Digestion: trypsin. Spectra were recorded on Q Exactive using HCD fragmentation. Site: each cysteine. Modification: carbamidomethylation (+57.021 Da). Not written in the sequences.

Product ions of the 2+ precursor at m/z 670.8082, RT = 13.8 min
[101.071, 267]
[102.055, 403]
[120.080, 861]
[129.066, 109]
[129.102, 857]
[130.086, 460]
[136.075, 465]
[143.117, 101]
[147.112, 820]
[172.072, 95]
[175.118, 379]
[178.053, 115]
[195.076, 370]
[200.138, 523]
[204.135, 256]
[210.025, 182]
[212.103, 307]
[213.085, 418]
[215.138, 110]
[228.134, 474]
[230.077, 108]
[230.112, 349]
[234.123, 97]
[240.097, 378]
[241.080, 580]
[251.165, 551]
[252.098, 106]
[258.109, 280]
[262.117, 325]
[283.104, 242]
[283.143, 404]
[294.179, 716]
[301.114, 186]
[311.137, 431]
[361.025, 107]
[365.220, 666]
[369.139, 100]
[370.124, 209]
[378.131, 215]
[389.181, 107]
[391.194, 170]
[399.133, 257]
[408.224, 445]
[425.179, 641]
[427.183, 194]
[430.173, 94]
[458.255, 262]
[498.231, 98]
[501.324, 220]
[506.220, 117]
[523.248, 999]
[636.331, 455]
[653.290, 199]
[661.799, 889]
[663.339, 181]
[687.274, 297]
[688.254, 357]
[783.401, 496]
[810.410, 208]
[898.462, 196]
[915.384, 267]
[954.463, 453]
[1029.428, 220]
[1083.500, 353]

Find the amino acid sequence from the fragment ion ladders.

The precursor appears at m/z 670.8082 with charge 2+; its neutral mass is 1339.602 Da.

Here is the y series, read from the C-terminus and starting from water plus a proton (19.018):
y1 147.112: +128.094 = K
y2 294.179: +147.067 = F
y3 408.224: +114.045 = N
y4 523.248: +115.024 = D
y5 636.331: +113.083 = L/I
y6 783.401: +147.070 = F
y8 954.463: +171.062 = a mass that would fit G + N
y9 1083.500: +129.037 = E
Remainder from the last y ion to MH+: 257.11 = a mass that would fit A + W, or E + Q

From these steps alone: [257.11 Da]E[171.062 Da]FLDNFK. I and L are not distinguished.

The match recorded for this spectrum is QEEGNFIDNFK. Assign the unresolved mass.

The gap of 257.11 is QE, calculated 257.101.
The gap of 171.062 is GN, calculated 171.064.
Calculated mass 1339.604 Da; observed 1339.602 Da.

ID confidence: confident, 99%
Matched peaks: 147.11 y1, 294.18 y2, 408.22 y3, 523.25 y4, 636.33 y5, 783.40 y6, 954.46 y8, 1083.50 y9, 258.11 b2, 129.10 y1-H2O, 130.09 y1-NH3, 391.19 y3-NH3, 506.22 y4-NH3, 240.10 b2-H2O, 241.08 b2-NH3, 369.14 b3-H2O, 370.12 b3-NH3, 687.27 b6-H2O, 688.25 b6-NH3, 915.38 b8-H2O, 1029.43 b9-H2O, 101.07 a1, 230.11 a2, 661.80 prec-H2O++, 172.07 GN internal, 230.08 DN internal, 234.12 NF-CO internal, 262.12 NF internal, 283.10 EGN-H2O internal, 301.11 EGN internal, 102.06 immonium E, 120.08 immonium F